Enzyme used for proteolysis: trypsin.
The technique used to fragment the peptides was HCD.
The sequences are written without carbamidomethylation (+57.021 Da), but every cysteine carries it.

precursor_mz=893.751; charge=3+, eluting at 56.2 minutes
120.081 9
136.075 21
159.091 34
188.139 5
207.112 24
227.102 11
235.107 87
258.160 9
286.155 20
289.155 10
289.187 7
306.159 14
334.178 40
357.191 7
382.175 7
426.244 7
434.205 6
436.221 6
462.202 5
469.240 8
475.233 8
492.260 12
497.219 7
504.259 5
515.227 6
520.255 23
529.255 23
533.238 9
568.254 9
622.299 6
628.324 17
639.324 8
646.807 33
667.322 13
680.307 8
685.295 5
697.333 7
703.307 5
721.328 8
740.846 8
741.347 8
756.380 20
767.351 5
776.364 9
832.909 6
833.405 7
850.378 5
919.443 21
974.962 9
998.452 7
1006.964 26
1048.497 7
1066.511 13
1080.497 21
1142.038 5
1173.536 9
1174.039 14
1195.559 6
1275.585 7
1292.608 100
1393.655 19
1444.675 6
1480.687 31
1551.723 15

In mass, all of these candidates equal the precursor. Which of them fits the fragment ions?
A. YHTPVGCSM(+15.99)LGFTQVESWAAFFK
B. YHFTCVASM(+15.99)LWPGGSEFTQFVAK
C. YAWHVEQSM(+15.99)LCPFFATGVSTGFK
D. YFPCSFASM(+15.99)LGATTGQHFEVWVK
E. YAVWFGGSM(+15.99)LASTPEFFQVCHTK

Result: E, YAVWFGGSM(+15.99)LASTPEFFQVCHTK. Ion matches (b and y): 0 for A, 0 for B, 1 for C, 0 for D and 19 for E.

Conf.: very strong
What each peak is: 120.081 is imm(F), 136.075 is imm(Y), 159.091 is imm(W), 207.112 is a2, 227.102 is internal PE, 235.107 is b2, 258.160 is internal VW-CO, 286.155 is internal VW, 334.178 is b3, 357.191 is internal AVW, 492.260 is a4, 504.259 is internal AVWF, 520.255 is b4, 639.324 is a5, 646.807 is y10++, 667.322 is b5, 697.333 is y11++, 740.846 is y12++, 741.347 is y12++ M+1, 776.364 is y13++, 832.909 is y14++, 833.405 is y14++ M+1, 919.443 is y7, 974.962 is y18-CH4SO++, 998.452 is y18-NH3++, 1006.964 is y18++, 1048.497 is y8-H2O, 1066.511 is y8, 1080.497 is y19++, 1173.536 is y20++, 1174.039 is y20++ M+1, 1195.559 is y9, 1275.585 is y10-NH3, 1292.608 is y10, 1393.655 is y11, 1480.687 is y12, 1551.723 is y13